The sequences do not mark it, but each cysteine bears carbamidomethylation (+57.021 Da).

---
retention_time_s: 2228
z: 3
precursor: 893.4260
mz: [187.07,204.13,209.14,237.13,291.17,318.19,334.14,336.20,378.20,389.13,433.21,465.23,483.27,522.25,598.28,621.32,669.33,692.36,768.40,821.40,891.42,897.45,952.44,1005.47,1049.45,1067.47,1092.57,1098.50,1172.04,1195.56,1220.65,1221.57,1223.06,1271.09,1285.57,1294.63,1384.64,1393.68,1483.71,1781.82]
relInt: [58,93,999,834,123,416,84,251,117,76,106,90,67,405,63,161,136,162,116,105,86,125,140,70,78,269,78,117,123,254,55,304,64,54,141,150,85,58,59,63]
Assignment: HVVFGEVESGEDVVKDMEAVGSSSGK 0.99
Modified residues: none
Theoretical neutral mass: 2677.2541 Da
Mass error: +0.8 ppm
Intensity explained: 95%
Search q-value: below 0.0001
Protein: Peptidyl-prolyl cis-trans isomerase (EmuJ_000920600, A0A068YAK8)
Residues: 123-148
Taxon: Echinococcus multilocularis
Order not fixed by the main ion series: H1-V2, G5-E6, S9-D12, G25-K26
Peak labels: 204.13 [y2]; 291.17 [y3]; 378.20 [y4]; 465.23 [y5]; 522.25 [y6]; 621.32 [y7]; 692.36 [y8]; 821.40 [y9]; 952.44 [y10]; 1067.47 [y11]; 1195.56 [y12]; 598.28 [y12^2+]; 1294.63 [y13]; 1781.82 [y18]; 891.42 [y18^2+]; 1005.47 [y20^2+]; 1098.50 [y22^2+]; 1172.04 [y23^2+]; 1221.57 [y24^2+]; 237.13 [b2]; 336.20 [b3]; 483.27 [b4]; 669.33 [b6]; 768.40 [b7]; 897.45 [b8]; 1285.57 [b12]; 1384.64 [b13]; 1483.71 [b14]; 1049.45 [y11-H2O]; 318.19 [b3-H2O]; 209.14 [a2]; 187.07 [int GE]; 334.14 [int FGE]; 389.13 [int SGED]; 433.21 [int VFGE]

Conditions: Sampled organism(s): Echinococcus multilocularis. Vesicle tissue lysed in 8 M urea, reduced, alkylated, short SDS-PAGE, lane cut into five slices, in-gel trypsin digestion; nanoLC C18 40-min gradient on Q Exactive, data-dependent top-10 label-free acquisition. Recorded for this sample: material: metacestode vesicle tissue; method: nanoLC C18, Q Exactive, data-dependent label-free. Enzyme: trypsin. Peptide fragmentation: HCD.